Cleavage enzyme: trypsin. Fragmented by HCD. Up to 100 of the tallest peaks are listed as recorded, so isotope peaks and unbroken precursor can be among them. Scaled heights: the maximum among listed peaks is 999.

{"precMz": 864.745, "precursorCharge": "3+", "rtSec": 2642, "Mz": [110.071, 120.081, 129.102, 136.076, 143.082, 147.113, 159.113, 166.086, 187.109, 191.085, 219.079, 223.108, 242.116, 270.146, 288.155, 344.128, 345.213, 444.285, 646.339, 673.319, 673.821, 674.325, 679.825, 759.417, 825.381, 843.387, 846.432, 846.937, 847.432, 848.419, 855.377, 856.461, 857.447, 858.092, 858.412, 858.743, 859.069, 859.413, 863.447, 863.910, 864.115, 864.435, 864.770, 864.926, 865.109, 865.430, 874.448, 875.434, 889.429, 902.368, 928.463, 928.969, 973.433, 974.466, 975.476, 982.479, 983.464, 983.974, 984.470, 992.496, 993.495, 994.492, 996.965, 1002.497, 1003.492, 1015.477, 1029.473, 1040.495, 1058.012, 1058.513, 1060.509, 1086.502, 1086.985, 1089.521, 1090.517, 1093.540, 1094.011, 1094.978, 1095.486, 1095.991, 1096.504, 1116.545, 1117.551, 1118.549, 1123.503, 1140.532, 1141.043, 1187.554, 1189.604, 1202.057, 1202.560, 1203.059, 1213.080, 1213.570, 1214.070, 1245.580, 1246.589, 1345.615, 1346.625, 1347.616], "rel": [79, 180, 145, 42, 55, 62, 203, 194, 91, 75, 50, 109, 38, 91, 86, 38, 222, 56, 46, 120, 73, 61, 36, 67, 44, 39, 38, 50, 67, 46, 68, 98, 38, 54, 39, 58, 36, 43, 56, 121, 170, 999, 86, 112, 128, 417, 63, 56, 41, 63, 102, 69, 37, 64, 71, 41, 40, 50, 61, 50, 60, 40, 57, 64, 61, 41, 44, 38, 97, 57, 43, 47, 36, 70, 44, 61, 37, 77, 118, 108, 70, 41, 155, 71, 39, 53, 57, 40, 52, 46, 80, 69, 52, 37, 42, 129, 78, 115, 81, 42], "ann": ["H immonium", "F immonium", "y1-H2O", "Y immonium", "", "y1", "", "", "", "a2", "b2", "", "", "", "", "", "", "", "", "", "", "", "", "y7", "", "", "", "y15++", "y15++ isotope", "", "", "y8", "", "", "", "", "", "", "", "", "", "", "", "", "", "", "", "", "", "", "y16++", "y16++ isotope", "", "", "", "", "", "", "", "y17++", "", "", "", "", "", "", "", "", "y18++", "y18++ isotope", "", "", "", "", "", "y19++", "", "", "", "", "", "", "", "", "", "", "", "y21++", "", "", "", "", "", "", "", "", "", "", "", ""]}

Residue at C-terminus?
Lysine, K.

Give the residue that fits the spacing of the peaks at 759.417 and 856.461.
Delta = 97.044; match: proline (P) (residue mass 97.053).

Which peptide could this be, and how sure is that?
SMSTAMQYC[+57.0215]QQGLIHPHTGAVFK - near certain